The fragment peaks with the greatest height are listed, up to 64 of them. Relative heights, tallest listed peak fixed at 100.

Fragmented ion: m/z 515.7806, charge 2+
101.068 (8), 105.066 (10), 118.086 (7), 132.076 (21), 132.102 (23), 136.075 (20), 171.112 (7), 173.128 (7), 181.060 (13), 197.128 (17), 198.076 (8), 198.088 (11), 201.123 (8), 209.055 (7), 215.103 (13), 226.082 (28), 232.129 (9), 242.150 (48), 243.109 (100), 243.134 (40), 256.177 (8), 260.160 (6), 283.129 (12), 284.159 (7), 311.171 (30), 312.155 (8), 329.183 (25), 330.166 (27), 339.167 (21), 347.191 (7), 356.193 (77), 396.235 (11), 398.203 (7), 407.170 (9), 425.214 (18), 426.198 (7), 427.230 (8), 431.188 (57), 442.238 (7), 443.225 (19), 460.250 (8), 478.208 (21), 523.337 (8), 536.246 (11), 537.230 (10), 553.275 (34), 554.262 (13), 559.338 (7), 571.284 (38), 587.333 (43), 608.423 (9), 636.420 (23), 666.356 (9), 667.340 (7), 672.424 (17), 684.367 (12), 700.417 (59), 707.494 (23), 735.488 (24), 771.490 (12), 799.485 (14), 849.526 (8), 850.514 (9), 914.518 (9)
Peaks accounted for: 132.102 y1+ | 260.160 y2+ | 347.191 y3+ | 243.109 b2+ | 356.193 b3+ | 443.225 b4+ | 571.284 b5+ | 684.367 b6+ | 242.150 y2-H2O+ | 243.134 y2-NH3+ | 329.183 y3-H2O+ | 330.166 y3-NH3+ | 226.082 b2-NH3+ | 339.167 b3-NH3+ | 425.214 b4-H2O+ | 426.198 b4-NH3+ | 553.275 b5-H2O+ | 554.262 b5-NH3+ | 666.356 b6-H2O+ | 667.340 b6-NH3+ | 173.128 internal LS-CO | 201.123 internal LS
Plausible peptides: {"NQLSQISQL": "99%"}
Formula: C43H75N13O16; Share of listed intensity explained: 48%; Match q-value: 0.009; Taxon: Homo sapiens; Measured neutral mass: 1029.547 Da

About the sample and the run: The analysed material came from Homo sapiens. Experimental condition: run type: fraction series; strain: SK-N-MC expressing HLA-A*02:01; material: cells; health: Ewing sarcoma; treatment: untreated; extract: HLA class I peptides (bb7.2 immunoprecipitation); fraction: 9. Digestion protocol: none (no protease). MS instrument: Orbitrap Fusion.